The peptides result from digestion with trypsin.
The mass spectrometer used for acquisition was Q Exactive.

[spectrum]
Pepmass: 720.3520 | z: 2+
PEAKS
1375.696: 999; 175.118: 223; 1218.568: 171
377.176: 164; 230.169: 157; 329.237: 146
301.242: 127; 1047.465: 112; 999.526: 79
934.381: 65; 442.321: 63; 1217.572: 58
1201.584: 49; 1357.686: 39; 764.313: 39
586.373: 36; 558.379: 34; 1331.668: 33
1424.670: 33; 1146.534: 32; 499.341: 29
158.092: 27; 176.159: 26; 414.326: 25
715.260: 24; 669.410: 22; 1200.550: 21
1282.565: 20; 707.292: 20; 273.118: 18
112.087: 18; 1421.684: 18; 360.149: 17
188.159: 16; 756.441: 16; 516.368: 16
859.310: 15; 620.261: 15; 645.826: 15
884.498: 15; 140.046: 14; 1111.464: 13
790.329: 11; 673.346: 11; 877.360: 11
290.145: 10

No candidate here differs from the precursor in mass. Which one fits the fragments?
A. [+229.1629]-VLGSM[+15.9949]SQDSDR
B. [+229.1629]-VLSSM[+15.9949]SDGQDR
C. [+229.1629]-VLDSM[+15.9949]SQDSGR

A. Matched ions (b and y): 10 for A, 5 for B and 4 for C.

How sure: secure, 99%
Ion assignments: 175.118: y(1), 377.176: y(3), 230.169: whole tag, 329.237: b(1), 301.242: a(1), 1047.465: y(10)-CH4SO, 999.526: b(8)-CH4SO, 934.381: y(9)-CH4SO, 442.321: b(2), 1201.584: b(10)-CH4SO, 586.373: b(4), 558.379: a(4), 499.341: b(3), 158.092: y(1)-NH3, 414.326: a(2), 669.410: b(5)-CH4SO, 707.292: y(6), 273.118: y(2)-NH3, 112.087: imm(R-NH3), 360.149: y(3)-NH3, 756.441: b(6)-CH4SO, 620.261: y(5), 884.498: b(7)-CH4SO, 1111.464: y(10), 790.329: y(7)-CH4SO, 877.360: y(8)-CH4SO, 290.145: y(2)